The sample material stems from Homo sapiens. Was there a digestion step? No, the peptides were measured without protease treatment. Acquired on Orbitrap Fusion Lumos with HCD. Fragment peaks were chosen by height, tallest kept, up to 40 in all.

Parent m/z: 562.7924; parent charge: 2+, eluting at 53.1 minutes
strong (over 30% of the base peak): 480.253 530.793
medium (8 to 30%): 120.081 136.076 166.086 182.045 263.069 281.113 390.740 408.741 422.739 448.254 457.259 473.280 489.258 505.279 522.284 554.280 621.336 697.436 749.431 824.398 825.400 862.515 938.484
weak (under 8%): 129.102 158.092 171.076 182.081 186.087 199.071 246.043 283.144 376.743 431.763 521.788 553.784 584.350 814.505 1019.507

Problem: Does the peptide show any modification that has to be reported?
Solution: Yes, specifically oxidation on M2.

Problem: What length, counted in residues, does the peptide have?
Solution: The peptide has 9 residues.

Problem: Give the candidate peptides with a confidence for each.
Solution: DM[Oxidation]IKRALDF (0.99)

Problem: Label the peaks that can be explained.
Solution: immonium F (120.08); y1 (166.09); b2-CH4SO (199.07); b2 (263.07); y2 (281.11); b7^2+ (422.74); y7^2+ (431.76); y8-CH4SO^2+ (473.28); b8^2+ (480.25); y8^2+ (505.28); prec-CH4SO^2+ (530.79); prec-H2O^2+ (553.78); prec-NH3^2+ (554.28); y5 (621.34); y6 (749.43); y7 (862.52)

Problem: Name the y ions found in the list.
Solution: y1, y2, y5, y6, y7 and y8.

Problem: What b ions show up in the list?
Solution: b2, b7 and b8.

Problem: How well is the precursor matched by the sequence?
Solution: We calculate m/z 562.7921, so the error is +0.6 ppm.